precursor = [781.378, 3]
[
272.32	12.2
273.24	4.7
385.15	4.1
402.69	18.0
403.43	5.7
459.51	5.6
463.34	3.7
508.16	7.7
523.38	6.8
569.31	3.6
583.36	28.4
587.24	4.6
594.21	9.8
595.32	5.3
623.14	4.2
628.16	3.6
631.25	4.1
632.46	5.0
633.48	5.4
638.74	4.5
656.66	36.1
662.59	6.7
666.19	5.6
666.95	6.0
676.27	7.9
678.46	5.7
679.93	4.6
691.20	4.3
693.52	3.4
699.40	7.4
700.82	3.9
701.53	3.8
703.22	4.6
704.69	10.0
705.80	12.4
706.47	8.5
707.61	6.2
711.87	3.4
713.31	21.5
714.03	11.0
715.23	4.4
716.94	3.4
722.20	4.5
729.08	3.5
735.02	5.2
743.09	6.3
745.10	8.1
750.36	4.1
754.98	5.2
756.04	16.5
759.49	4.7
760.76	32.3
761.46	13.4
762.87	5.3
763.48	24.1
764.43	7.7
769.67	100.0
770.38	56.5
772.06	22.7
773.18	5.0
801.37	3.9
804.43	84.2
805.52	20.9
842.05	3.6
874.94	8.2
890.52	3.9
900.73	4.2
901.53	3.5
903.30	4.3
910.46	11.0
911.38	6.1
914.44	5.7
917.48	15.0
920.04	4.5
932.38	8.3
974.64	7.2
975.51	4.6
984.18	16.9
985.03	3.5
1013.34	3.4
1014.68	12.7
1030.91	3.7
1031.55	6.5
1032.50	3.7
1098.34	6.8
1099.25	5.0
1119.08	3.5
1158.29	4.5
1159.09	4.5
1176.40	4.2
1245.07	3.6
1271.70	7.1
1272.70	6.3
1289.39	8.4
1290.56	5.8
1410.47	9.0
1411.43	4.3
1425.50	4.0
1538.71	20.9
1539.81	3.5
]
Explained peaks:
y_4 523.38
y_5 +A 594.21
y_7 +PL 804.43
y_7 2+ 402.69
y_8 +L 917.48
y_13 2+ 705.80
y_16 2+ +SC(triox)M 890.52
y_18 2+ +TF 1014.68
b_7 801.37
b_8 +M 932.38
b_9 +V 1031.55
b_13 1425.50
b_13 2+ 713.31
b_14 +L 1538.71
b_14 2+ 769.67
b_16 2+ +PL 874.94
b_17 2+ +A 910.46
b_18 2+ +F 984.18
b_9-H2O 1013.34
b_14-H2O 2+ 760.76
y_12 2+ or b_18 3+ 656.66
b_13-NH3 2+ or b_13-H2O 2+ 704.69
y_7 M+1 805.52
b_9 M+1 1032.50
b_14 M+1 1539.81
Putative IDs: {"KGETFSC(triox)MVGHEALPLAFTQK": "90%"}
Chemical formula: C102H160N26O33S2
Monoisotopic mass: 2341.1083 Da
Precursor neutral mass: 2341.112 Da

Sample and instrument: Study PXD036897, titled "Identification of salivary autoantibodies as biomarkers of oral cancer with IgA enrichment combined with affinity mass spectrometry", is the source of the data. Organism: Homo sapiens. The sample: run type: fraction series; strain: OECM-1 and SCC4 cell lysate (mixed); material: antigens immunoprecipitated with salivary IgA; treatment: pull-down with pooled salivary IgA (peptide M beads); extract: SDS-PAGE in-gel tryptic digest; fraction: gel slice 06. Protease used: trypsin. MS/MS on LTQ Orbitrap XL, fragmentation by CID. Expect fragment mass errors of up to 0.5 m/z.